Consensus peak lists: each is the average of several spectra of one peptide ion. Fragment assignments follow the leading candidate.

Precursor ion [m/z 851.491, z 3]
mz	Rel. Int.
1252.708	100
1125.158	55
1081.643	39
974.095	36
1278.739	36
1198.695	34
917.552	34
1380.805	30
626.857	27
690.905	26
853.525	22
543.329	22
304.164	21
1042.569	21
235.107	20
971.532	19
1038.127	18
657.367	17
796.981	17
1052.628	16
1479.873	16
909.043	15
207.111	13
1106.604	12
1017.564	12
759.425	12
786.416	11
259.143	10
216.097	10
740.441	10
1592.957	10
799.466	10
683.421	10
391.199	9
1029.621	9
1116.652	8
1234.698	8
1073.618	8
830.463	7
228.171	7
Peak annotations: 1252.708 -> y(11), 1125.158 -> y(20)^2+, 1081.643 -> y(19)^2+, 974.095 -> y(17)^2+, 1198.695 -> y(21)^2+, 917.552 -> y(16)^2+, 1380.805 -> y(12), 626.857 -> y(11)^2+, 690.905 -> y(12)^2+, 853.525 -> y(15)^2+, 543.329 -> y(4), 304.164 -> b(3), 1042.569 -> y(9), 235.107 -> int(FS), 971.532 -> y(8), 1038.127 -> y(18)^2+, 657.367 -> y(5), 796.981 -> y(14)^2+, 1479.873 -> y(13), 909.043 -> y(16)-17^2+, 207.111 -> int(FS-28), 786.416 -> y(6), 216.097 -> int(SQ), 740.441 -> y(13)^2+, 1592.957 -> y(14), 799.466 -> y(21)^3+, 391.199 -> b(4), 1029.621 -> y(18)-17^2+, 1116.652 -> y(20)-17^2+, 1234.698 -> y(11)-18, 228.171 -> int(VK)
Sequences that fit:
1. GVFSSQLQLLVKPIAGKENPWIK	0.99
Modified residues: none; Elemental formula: C120H194N30O31; Calculated monoisotopic mass: 2551.4526 Da; Explained intensity: 85%; Bond coverage: 16 of 22; Protein: Protein YdgA (ydgA, P77804)

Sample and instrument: The analysed material came from Escherichia coli. Fragment ions were generated by HCD.